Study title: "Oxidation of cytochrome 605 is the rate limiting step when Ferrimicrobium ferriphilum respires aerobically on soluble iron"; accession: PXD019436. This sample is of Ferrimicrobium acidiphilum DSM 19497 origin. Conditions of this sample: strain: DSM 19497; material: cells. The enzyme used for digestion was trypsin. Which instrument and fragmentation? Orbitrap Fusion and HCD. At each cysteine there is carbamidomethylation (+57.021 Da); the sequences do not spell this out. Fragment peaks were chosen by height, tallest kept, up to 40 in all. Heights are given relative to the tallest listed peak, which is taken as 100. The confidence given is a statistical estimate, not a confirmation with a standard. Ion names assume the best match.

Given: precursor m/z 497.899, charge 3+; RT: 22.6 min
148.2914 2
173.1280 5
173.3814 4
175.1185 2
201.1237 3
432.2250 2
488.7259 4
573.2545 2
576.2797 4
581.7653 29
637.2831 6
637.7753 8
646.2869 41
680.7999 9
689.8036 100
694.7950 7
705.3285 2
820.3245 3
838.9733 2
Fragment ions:
a2	173.1280
y1	175.1185
b2	201.1237
y4	432.2250
y9^2	488.7259
y10-17^2	573.2545
y6	576.2797
y10^2	581.7653
y11-18^2	637.2831
y11-17^2	637.7753
y11^2	646.2869
y12-18^2	680.7999
y12^2	689.8036
Proposed sequence: LSEWRDQ(deam)GSAGER (98%)
Modifications: deamidation on Q7 | Intensity explained: 92% | Bond coverage: 7 of 12 | Protein: Protein translocase subunit SecY (secY, A0A0D8FYR4) | Protein's organism: Ferrimicrobium acidiphilum | Order taken from the database: R5-Q7, G8-S9, A10-E12